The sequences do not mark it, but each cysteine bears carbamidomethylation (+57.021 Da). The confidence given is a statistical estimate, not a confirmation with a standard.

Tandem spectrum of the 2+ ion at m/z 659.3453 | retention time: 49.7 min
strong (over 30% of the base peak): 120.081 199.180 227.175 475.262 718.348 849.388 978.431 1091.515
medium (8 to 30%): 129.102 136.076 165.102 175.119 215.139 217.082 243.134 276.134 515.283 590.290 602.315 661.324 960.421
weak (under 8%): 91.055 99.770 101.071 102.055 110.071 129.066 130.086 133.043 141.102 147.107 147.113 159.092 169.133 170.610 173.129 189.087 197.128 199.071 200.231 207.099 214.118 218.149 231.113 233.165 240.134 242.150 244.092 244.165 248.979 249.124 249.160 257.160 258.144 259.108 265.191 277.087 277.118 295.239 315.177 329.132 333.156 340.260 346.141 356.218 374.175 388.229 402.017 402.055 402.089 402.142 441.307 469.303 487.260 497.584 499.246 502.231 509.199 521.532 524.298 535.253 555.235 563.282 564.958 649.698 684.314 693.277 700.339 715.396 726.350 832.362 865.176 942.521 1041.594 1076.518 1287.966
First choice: LLLEMGADSNVR, confident
Modified residues: none
Elemental formula: C55H96N16O19S
Monoisotopic mass: 1316.6758 Da
Mass error: +0.2 ppm
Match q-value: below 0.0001
Neutral mass: 1316.676 Da
Interpreted peaks: 101.071 -> internal GA-CO, 102.055 -> E immonium, 129.066 -> internal GA, 175.119 -> y1, 199.180 -> a2, 214.118 -> internal NV, 215.139 -> internal LE-CO, 227.175 -> b2, 243.134 -> internal LE, 244.092 -> internal GAD, 257.160 -> y2-NH3, 340.260 -> b3, 356.218 -> internal LLE, 374.175 -> internal LEM, 388.229 -> y3, 441.307 -> a4, 469.303 -> b4, 475.262 -> y4, 487.260 -> internal LLEM, 590.290 -> y5, 661.324 -> y6, 700.339 -> y7-H2O, 718.348 -> y7, 832.362 -> y8-NH3, 849.388 -> y8, 960.421 -> y9-H2O, 978.431 -> y9, 1091.515 -> y10

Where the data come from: Taxon: Schistosoma mansoni. Sample details: material: esophageal fragment; time: adult, 45 days after mouse infection. Protease used: trypsin.